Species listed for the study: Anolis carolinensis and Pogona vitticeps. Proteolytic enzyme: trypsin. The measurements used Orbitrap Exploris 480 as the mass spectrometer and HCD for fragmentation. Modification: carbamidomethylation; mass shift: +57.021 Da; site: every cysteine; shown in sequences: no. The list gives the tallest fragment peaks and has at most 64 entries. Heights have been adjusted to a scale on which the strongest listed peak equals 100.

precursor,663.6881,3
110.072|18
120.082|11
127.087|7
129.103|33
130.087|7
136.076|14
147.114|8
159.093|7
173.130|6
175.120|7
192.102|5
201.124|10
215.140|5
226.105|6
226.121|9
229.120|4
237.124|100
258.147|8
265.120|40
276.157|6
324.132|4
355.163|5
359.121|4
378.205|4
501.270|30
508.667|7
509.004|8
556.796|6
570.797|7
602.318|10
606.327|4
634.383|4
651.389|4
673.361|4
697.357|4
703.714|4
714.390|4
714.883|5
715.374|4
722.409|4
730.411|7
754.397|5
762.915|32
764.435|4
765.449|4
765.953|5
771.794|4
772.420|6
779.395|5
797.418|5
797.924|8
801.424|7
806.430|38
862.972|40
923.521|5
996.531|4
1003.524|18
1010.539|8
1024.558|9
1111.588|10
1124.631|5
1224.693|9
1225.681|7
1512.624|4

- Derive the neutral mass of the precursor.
  1988.042 Da, found by subtracting 1.00728 from the m/z and multiplying the difference by 3.

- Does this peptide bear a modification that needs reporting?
  No, none to report.

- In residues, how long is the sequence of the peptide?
  17 residues in total.

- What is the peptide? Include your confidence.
  TYISPWERALGLTPQEK
Estimated probability: 99%

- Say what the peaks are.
  - y1-H2O, 129.103
- y1-NH3, 130.087
- immonium Y, 136.076
- y1, 147.114
- immonium W, 159.093
- IS-CO internal, 173.130
- IS internal, 201.124
- LT internal, 215.140
- PQ internal, 226.121
- a2, 237.124
- y2-H2O, 258.147
- b2, 265.120
- y2, 276.157
- PQE internal, 355.163
- b3, 378.205
- y4, 501.270
- y5, 602.318
- y12++, 714.390
- y13-NH3++, 754.397
- y13++, 762.915
- y7, 772.420
- y14-NH3++, 797.924
- y14++, 806.430
- y15++, 862.972